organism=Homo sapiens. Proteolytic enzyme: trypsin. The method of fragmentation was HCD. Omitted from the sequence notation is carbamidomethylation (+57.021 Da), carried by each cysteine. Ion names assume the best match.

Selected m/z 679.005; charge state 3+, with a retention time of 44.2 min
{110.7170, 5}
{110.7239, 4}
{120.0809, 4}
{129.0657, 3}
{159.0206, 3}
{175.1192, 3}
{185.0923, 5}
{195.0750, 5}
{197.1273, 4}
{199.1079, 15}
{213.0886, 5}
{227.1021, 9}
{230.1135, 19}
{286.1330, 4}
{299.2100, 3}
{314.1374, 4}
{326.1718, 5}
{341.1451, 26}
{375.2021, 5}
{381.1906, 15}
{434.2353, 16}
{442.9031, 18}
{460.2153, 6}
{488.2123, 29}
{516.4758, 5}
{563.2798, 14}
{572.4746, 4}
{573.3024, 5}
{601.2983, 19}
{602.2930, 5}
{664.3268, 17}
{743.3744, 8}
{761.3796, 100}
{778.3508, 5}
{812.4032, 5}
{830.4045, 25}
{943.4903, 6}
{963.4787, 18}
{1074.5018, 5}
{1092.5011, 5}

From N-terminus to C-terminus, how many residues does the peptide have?
18 amino acid residues.

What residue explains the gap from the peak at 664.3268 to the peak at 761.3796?
Spacing 97.0528 -> proline (P), residue mass 97.0528.

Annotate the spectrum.
y1 +R = 175.1192; y4 +TAS = 434.2353; y5 +E = 563.2798; y6 +T = 664.3268; y7 +P = 761.3796; y7 2+ = 381.1906; y9 +TT = 963.4787; b2 +PE = 227.1021; b3 +N = 341.1451; b4 +F = 488.2123; b5 +I = 601.2983; b7 +TQ = 830.4045; b8 +I = 943.4903; y7-H2O = 743.3744; y10-H2O = 1074.5018; b7-H2O = 812.4032; a2 = 199.1079; a5 = 573.3024; int(TQ) = 230.1135; int(NFI) = 375.2021; immonium F = 120.0809

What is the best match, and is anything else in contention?
PENFITQIETTPTETASR (99%)